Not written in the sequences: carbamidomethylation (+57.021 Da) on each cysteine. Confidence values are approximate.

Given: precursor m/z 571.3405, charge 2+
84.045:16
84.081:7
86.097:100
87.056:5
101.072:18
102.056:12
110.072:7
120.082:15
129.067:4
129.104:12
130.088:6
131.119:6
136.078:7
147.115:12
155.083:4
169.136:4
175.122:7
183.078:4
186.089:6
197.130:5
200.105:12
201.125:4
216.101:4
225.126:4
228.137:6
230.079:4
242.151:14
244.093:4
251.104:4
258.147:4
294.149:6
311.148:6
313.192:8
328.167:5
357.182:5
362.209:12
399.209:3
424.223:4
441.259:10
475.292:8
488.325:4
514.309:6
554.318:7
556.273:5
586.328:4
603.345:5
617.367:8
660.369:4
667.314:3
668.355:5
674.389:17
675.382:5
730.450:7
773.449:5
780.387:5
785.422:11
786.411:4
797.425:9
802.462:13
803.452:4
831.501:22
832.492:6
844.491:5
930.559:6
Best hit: NPVTLETVLR
Reliability: 95%
Not ruled out: nothing close
Molecular formula: C50H88N14O16
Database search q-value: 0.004
Protein's organism: Homo sapiens
Measured neutral mass: 1140.666 Da
Stretches of unproven order: T7-L9
Peak annotations: imm. E-H2O at 84.05, imm. L/I at 86.10, a_1+ at 87.06, imm. E at 102.06, y_1+ at 175.12, b_3-NH3+ at 294.15, y_4+ at 488.33, y_9++ at 514.31, y_5+ at 617.37, y_6+ at 730.45, y_7+ at 831.50, y_8+ at 930.56

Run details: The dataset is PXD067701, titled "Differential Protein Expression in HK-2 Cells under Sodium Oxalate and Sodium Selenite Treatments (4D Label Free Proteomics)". Species sampled: Homo sapiens. Sample details: strain: HK-2; material: cells. Protease for the digest: trypsin. MS2 spectra: HCD, acquired on Q Exactive.